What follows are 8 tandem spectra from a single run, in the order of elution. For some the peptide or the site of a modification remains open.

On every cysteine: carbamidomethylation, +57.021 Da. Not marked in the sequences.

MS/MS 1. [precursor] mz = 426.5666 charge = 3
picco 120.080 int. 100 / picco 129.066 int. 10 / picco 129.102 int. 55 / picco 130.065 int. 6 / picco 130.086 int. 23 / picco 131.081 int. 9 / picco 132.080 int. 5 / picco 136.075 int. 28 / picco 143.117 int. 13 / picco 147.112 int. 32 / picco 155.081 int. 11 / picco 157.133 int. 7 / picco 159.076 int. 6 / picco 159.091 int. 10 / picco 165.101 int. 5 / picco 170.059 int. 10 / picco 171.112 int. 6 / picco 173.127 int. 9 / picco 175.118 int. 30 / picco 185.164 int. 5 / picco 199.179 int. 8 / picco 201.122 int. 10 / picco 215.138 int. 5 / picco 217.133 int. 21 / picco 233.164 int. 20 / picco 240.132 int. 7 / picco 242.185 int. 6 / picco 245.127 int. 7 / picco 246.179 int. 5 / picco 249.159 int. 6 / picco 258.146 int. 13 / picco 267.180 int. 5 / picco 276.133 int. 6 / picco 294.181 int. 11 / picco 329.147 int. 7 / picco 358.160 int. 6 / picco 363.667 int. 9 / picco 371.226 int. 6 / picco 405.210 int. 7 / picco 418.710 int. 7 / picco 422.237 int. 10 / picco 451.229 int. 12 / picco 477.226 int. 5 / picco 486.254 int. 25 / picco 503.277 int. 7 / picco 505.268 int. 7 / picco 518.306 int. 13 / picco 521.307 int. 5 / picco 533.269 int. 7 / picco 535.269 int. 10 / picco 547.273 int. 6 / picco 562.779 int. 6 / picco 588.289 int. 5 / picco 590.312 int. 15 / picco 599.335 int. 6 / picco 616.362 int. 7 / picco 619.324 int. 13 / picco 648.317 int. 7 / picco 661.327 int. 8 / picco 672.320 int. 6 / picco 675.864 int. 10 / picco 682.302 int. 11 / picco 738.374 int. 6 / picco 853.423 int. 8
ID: KLEDLQQFQK via the M+1 peak
Est. probability: 0.99
Labelled peaks: immonium F 120.080 | y_1-18 129.102 | y_1-17 130.086 | y_1 147.112 | b_2 242.185 | y_2-17 258.146 | int. LED 358.160 | b_3 371.226 | y_3-17 405.210 | y_3 422.237 | b_4 486.254 | y_4-17 533.269 | b_5 599.335 | y_5-17 661.327

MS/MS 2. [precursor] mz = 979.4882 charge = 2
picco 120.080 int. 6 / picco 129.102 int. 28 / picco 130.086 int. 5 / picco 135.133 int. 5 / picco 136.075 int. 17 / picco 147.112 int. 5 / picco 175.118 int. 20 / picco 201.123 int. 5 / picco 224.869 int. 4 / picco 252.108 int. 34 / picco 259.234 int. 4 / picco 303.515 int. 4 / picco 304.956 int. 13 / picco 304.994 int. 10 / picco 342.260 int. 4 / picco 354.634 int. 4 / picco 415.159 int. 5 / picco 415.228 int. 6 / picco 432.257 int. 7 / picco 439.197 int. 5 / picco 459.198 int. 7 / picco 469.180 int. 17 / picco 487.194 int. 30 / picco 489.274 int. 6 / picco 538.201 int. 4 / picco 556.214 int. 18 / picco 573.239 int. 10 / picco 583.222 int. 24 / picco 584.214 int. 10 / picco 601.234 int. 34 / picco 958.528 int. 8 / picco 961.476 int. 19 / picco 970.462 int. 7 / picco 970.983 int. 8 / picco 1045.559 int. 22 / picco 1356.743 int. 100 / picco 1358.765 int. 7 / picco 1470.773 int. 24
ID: EGYHNPTISGENLIGLSR via the M+1 peak
Est. probability: 0.90
Labelled peaks: immonium Y 136.075 | y_1 175.118 | int. IS 201.123 | int. HN 252.108 | y_4-17 415.228 | y_4 432.257 | a_4 459.198 | b_4-18 469.180 | b_4 487.194 | a_5 573.239 | b_5-18 583.222 | b_5 601.234 | y_9 958.528 | y_10 1045.559 | y_13 1356.743 | y_14 1470.773

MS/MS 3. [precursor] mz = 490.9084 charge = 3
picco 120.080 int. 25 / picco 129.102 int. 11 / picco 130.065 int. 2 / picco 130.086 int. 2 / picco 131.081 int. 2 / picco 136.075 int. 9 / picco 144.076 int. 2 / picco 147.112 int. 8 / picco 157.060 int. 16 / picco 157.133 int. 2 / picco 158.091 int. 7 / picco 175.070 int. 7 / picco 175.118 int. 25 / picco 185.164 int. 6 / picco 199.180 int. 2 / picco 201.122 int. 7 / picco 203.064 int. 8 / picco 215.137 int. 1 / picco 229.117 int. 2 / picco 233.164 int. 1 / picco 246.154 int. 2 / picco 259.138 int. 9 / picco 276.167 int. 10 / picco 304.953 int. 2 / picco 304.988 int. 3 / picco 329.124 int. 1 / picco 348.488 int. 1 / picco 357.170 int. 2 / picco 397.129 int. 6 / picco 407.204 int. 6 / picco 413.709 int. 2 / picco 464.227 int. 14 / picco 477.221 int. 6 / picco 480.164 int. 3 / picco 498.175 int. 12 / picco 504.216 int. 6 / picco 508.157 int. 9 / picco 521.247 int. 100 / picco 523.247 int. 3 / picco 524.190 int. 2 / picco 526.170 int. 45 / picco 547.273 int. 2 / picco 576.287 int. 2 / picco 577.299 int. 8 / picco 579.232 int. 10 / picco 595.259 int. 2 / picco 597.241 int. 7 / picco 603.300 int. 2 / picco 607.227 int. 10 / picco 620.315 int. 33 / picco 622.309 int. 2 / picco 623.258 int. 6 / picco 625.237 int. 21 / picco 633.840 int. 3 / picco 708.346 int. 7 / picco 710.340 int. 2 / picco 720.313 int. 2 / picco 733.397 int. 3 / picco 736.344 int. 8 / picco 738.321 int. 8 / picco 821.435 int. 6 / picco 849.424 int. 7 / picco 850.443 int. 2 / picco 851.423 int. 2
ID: SDIGEVILVGGMTR with an aluminium ion in place of three protons (+23.958 Da); the site is not settled
Est. probability: 0.90
Labelled peaks: y_1-17 158.091 | a_2 175.070 | y_1 175.118 | int. DI-28 201.122 | b_2 203.064 | int. DI 229.117 | y_2-17 259.138 | y_2 276.167 | y_3 407.204 | y_4 464.227 | a_5 498.175 | y_5-17 504.216 | b_5-18 508.157 | y_5 521.247 | b_5 526.170 | a_6 597.241 | b_6-18 607.227 | y_6 620.315 | b_6 625.237 | b_7-18 720.313 | y_7 733.397 | b_7 738.321

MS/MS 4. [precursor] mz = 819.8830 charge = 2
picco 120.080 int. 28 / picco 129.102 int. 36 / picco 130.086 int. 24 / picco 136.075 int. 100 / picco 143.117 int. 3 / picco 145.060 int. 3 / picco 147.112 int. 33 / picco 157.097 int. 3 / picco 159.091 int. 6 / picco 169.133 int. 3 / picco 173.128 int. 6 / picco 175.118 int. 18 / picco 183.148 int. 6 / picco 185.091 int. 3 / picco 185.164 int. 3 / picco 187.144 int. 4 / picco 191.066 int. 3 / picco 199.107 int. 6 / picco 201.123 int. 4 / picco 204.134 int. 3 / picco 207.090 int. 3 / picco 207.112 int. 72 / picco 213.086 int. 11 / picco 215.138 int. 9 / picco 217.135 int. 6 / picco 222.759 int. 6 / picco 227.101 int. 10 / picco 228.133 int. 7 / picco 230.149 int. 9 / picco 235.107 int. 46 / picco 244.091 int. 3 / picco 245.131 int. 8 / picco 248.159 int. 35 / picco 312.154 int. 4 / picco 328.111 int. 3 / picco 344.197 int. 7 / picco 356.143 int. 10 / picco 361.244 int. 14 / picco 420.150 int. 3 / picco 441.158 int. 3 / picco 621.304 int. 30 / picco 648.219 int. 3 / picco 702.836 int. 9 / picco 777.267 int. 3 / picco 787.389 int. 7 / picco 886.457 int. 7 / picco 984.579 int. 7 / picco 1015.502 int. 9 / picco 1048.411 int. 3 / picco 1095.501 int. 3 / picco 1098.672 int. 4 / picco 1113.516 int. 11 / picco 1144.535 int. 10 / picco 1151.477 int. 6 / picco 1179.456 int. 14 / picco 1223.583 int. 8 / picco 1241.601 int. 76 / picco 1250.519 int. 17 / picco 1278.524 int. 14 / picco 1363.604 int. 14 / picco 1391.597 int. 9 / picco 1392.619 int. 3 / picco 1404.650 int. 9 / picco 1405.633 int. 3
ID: no confident match

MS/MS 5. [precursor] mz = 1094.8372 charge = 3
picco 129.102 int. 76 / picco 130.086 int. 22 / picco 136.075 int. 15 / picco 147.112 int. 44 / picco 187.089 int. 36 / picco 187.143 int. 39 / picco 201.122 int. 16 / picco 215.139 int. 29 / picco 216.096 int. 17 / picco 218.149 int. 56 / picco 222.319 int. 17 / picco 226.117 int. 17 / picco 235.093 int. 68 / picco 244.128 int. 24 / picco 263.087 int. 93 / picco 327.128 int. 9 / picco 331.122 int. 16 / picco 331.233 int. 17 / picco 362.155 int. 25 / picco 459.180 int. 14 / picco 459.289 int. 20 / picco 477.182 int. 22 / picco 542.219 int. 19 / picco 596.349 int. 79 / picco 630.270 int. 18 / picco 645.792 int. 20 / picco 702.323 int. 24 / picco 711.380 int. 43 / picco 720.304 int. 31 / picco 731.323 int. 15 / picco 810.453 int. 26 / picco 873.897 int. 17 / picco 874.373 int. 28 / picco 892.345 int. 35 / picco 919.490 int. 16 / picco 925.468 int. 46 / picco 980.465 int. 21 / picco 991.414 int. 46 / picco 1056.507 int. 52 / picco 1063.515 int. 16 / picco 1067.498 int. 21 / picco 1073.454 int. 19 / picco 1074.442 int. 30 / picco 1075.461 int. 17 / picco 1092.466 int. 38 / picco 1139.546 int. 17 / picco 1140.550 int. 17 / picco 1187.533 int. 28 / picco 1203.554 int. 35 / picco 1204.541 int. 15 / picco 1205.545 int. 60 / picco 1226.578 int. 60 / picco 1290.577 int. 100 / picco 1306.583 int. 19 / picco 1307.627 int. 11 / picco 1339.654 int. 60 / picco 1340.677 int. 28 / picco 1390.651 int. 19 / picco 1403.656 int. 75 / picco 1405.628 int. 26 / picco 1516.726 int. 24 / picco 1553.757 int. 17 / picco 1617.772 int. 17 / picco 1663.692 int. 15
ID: MMVDKDGDVTITNDGATILSM(+15.99)MDVDHQIAK via the M+2 peak
Est. probability: 0.60
Other contenders: MMVDKDGDVTITN(+0.98)DGATILSM(+15.99)MDVDHQIAK via the M+1 peak (0.30); MMVDKDGDVTITNDGATILSMM(+15.99)DVDHQIAK via the M+2 peak (0.05)
Labelled peaks for the leading candidate: y_1-18 129.102 | y_1-17 130.086 | y_1 147.112 | int. TI-28 187.143 | y_2-17 201.122 | int. TI 215.139 | int. TN 216.096 | y_2 218.149 | a_2 235.093 | int. DK 244.128 | b_2 263.087 | int. TND 331.122 | y_3 331.233 | b_3 362.155 | y_4 459.289 | b_4 477.182 | y_5 596.349 | y_11^2+ 645.792 | y_6 711.380 | b_6 720.304 | y_7 810.453 | b_17-17^2+ 874.373 | b_8 892.345 | y_8 925.468 | b_9 991.414 | y_9 1056.507 | b_10-18 1074.442 | b_10 1092.466 | y_10-64 1139.546 | y_10-64 M+1 1140.550 | b_11-18 1187.533 | y_10 1203.554 | b_11 1205.545 | y_11-64 1226.578 | y_11 1290.577 | b_12 1306.583 | y_12-64 1339.654 | y_12 1403.656 | y_13 1516.726 | y_14 1617.772

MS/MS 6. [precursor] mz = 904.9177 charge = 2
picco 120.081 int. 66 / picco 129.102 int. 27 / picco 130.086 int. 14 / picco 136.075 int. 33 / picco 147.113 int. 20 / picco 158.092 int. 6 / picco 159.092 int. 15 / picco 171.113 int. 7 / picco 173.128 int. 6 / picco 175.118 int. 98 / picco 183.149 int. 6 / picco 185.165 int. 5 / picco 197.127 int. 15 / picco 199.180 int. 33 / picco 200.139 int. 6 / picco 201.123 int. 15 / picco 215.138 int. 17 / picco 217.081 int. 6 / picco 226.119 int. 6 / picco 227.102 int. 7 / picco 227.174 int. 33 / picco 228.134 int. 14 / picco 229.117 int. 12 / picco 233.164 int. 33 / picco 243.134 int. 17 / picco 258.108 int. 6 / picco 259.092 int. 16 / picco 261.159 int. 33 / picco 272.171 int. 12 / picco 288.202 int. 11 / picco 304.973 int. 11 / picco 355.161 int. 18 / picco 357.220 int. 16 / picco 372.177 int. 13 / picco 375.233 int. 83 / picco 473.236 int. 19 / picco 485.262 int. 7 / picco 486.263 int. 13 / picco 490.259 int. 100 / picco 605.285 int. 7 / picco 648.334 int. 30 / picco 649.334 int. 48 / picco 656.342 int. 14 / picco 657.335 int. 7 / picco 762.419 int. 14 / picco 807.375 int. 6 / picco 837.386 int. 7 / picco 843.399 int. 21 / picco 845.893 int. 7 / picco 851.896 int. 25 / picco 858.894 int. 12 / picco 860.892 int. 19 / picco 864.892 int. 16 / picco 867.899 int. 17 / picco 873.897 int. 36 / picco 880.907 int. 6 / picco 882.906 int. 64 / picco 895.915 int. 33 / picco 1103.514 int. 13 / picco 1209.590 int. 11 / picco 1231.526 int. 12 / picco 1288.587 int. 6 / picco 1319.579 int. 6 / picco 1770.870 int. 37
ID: LFIGGLSFETTDDSLR + a calcium ion in place of two protons (+37.947 Da) (site open)
Est. probability: 0.90
Labelled peaks: immonium F 120.081 | y_1-17 158.092 | y_1 175.118 | int. IGG 228.134 | a_2 233.164 | b_2 261.159 | y_2 288.202 | y_3-18 357.220 | y_3 375.233 | y_4-17 473.236 | y_4 490.259 | y_5 605.285 | y_7 807.375 | precursor-18^2+ 895.915 | b_10 1103.514 | b_12 1319.579

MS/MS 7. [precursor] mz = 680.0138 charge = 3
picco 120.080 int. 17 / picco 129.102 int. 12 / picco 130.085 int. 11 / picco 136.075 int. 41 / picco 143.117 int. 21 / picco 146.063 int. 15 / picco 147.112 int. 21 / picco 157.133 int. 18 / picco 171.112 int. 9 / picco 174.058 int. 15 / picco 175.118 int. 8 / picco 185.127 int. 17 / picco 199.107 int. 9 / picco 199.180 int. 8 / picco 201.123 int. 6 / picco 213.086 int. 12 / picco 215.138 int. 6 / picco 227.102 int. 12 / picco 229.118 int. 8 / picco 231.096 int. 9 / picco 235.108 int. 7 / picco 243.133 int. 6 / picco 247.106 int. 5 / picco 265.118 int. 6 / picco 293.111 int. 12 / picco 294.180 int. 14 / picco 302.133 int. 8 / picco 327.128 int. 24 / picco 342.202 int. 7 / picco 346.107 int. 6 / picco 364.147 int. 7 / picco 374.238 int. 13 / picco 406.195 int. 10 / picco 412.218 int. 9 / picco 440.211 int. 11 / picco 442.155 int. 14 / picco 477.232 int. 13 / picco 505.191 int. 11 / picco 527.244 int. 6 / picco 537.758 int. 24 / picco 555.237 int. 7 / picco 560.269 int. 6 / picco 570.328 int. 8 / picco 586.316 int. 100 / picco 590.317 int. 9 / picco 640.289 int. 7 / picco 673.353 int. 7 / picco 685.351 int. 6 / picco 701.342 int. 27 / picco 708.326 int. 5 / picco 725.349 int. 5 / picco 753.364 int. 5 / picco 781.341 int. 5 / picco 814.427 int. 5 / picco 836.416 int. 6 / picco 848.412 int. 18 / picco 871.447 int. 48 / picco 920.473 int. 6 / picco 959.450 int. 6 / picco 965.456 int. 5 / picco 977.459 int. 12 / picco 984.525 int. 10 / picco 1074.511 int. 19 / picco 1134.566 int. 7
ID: LAYELYTEALGIDPN(+0.98)NIK
Est. probability: 0.95
Labelled peaks: y_1-18 129.102 | y_1-17 130.085 | immonium Y 136.075 | int. LG-28 143.117 | y_1 147.112 | a_2 157.133 | int. LG 171.112 | b_2 185.127 | int. ID-28 201.123 | int. DP 213.086 | int. EL-28 215.138 | int. ID 229.118 | int. TE 231.096 | int. AY 235.108 | int. EL 243.133 | int. YT-18 247.106 | int. YT 265.118 | int. YE 293.111 | int. TEA 302.133 | int. PN(+0.98)N 327.128 | int. AYE 364.147 | y_3 374.238 | int. YEL 406.195 | int. PN(+0.98)NI 440.211 | int. DPN(+0.98)N 442.155 | b_4 477.232 | y_5 586.316 | b_5 590.317 | y_6 701.342 | y_7 814.427 | b_7-18 836.416 | y_8 871.447 | b_8-18 965.456 | y_9 984.525

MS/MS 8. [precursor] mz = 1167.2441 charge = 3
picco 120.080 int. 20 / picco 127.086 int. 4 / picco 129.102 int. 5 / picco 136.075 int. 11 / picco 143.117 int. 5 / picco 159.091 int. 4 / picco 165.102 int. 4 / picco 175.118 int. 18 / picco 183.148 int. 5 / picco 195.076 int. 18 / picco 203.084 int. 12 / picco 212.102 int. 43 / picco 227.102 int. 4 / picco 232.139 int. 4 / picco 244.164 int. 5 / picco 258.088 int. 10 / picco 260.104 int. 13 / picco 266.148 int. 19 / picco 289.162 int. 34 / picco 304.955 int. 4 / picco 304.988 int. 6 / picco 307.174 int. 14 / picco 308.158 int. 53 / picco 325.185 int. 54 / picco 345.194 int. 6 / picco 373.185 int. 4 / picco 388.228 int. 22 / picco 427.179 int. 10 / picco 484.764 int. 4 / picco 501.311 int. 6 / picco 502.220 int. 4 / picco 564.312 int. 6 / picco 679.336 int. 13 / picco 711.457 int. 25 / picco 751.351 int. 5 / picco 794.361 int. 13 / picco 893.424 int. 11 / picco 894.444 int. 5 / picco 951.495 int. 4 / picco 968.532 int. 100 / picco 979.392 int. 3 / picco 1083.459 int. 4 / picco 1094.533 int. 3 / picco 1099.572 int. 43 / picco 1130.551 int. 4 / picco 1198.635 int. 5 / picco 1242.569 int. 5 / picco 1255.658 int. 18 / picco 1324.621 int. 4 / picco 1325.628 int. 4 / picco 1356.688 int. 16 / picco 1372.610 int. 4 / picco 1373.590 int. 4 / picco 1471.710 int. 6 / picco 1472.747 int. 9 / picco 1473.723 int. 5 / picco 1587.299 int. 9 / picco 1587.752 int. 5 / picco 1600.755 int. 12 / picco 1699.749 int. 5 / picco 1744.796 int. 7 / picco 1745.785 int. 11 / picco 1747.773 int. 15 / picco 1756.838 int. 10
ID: NPLPEAEVGKLEESTFGVEDTGVMPCPLLVGGR via the M+2 peak
Est. probability: 0.99
Labelled peaks: immonium F 120.080 | y_1 175.118 | b_2-17 195.076 | b_2 212.102 | int. PE 227.102 | y_2 232.139 | int. PC 258.088 | y_3 289.162 | b_3-18 307.174 | b_3-17 308.158 | b_3 325.185 | y_4 388.228 | int. PEAE 427.179 | y_9^2+ 484.764 | y_5 501.311 | y_7 711.457 | b_7 751.351 | y_9-17 951.495 | y_9 968.532 | y_10 1099.572 | y_11 1198.635 | y_12 1255.658 | y_13 1356.688 | y_14 1471.710 | y_15 1600.755 | y_17 1756.838

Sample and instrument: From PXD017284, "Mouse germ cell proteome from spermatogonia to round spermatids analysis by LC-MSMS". The biological material was derived from Mus musculus. The sample: material: male germ cells; fraction: fraction 2. The proteins underwent trypsin digestion. Acquisition details: instrument Q Exactive HF, fragmentation HCD.